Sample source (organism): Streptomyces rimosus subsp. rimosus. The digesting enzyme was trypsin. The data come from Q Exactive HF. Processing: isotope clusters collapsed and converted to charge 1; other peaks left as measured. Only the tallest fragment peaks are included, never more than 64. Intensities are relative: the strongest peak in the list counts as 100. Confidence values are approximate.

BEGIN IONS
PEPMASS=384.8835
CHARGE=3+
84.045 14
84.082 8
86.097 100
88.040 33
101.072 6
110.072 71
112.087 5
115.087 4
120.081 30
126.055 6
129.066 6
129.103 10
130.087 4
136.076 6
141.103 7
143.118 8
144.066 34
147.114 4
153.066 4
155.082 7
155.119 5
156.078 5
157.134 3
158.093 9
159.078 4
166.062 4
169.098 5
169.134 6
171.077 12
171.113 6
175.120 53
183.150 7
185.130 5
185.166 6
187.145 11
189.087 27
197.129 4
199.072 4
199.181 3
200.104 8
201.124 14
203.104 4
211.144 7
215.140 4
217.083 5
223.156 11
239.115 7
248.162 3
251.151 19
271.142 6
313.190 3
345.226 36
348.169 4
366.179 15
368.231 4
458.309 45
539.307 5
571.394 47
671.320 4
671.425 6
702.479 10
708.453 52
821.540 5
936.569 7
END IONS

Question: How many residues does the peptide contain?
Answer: 10 residues in total.

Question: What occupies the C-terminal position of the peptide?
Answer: R (arginine).

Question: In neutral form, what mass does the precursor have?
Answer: Taking the proton mass 1.00728 off the m/z and then multiplying by 3 gives 1151.629 Da.

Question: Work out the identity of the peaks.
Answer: 86.10 Imm-L/I; 88.04 a1; 110.07 Imm-H; 112.09 Imm-R-17; 143.12 internal LG-28; 158.09 y1-17; 171.11 internal LG; 175.12 y1; 189.09 a2; 199.07 b2-18; 217.08 b2; 223.16 internal LH-28; 251.15 internal LH; 345.23 y3; 348.17 b6^2+; 366.18 internal DLH; 458.31 y4; 571.39 y5; 708.45 y6; 821.54 y7; 936.57 y8

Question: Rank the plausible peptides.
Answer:
- DTDLHLLGIR, confident

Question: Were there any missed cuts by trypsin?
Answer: There are none.

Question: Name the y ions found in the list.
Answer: y1, y3, y4, y5, y6, y7 and y8.

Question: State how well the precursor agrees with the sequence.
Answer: Theoretical m/z 384.8839; mass error -1.0 ppm.